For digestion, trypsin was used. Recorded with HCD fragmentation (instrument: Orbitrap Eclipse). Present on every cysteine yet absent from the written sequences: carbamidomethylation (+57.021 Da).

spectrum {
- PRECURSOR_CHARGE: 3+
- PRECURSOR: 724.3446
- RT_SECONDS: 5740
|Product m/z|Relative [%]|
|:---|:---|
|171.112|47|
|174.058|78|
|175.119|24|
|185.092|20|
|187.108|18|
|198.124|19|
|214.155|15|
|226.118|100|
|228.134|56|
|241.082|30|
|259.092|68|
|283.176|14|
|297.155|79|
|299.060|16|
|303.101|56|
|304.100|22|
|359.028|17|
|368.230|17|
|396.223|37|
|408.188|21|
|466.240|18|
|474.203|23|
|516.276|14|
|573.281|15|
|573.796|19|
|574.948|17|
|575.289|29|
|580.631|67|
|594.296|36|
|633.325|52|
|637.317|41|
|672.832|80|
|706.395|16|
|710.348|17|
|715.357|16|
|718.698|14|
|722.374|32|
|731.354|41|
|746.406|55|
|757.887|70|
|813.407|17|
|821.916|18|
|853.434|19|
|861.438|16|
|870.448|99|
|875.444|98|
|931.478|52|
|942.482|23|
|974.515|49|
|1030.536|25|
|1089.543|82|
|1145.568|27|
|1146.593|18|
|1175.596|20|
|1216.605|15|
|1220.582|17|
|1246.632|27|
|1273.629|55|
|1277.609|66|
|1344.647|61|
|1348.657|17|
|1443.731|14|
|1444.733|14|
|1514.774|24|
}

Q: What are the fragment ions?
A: 175.12 is y1 | 594.30 is y5 | 731.35 is y6 | 931.48 is y8 | 466.24 is y8²⁺ | 1030.54 is y9 | 1145.57 is y10 | 573.28 is y10²⁺ | 1216.61 is y11 | 1273.63 is y12 | 637.32 is y12²⁺ | 1344.65 is y13 | 672.83 is y13²⁺ | 1443.73 is y14 | 722.37 is y14²⁺ | 1514.77 is y15 | 757.89 is y15²⁺ | 821.92 is y16²⁺ | 870.45 is y17²⁺ | 580.63 is y17³⁺ | 174.06 is b1 | 303.10 is b2 | 813.41 is y16-NH3²⁺ | 861.44 is y17-H2O²⁺ | 228.13 is int VAG | 297.16 is int PQA | 396.22 is int PQAV | 1444.73 is y14 isotope

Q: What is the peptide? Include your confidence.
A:
1) [Acetyl]-MEEPQAVAGADVSLHNFSAR (prob. 99%)